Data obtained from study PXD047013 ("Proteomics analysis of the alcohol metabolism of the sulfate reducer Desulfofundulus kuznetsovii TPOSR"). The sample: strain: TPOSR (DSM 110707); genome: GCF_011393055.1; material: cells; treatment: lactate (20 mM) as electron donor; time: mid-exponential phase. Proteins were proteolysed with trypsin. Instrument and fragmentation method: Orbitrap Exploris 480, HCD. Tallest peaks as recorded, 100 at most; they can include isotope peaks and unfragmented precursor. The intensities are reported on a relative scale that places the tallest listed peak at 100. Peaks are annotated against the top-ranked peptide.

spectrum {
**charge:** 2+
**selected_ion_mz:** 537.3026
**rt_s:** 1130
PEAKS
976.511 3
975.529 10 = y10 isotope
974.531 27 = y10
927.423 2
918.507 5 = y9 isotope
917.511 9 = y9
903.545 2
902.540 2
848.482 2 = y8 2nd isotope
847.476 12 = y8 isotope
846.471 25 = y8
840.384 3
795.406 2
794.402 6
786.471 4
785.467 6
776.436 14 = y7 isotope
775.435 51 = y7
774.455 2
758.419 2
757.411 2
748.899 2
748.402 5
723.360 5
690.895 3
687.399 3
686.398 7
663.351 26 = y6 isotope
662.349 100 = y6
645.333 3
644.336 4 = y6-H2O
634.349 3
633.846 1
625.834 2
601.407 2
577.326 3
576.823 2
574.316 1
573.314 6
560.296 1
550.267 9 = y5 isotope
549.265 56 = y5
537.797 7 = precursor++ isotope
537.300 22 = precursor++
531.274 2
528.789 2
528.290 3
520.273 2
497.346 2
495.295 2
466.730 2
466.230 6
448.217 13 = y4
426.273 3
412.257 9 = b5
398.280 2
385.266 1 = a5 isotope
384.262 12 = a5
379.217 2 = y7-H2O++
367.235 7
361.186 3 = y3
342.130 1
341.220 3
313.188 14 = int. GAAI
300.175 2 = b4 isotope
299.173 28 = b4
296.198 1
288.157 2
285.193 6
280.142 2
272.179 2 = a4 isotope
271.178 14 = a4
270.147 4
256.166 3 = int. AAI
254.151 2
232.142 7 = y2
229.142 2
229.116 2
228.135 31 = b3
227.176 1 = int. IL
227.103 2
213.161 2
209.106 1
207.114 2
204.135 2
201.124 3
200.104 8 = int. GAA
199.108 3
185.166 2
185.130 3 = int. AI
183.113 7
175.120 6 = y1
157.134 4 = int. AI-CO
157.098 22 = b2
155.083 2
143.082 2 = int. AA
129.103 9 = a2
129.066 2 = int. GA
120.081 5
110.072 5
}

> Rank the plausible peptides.
VGAAILTSEGR [confident]
Probably co-isolated: SSIVLNNVAR [z=2] - b3 288.157, y5 573.314, y6 686.398, y7 785.467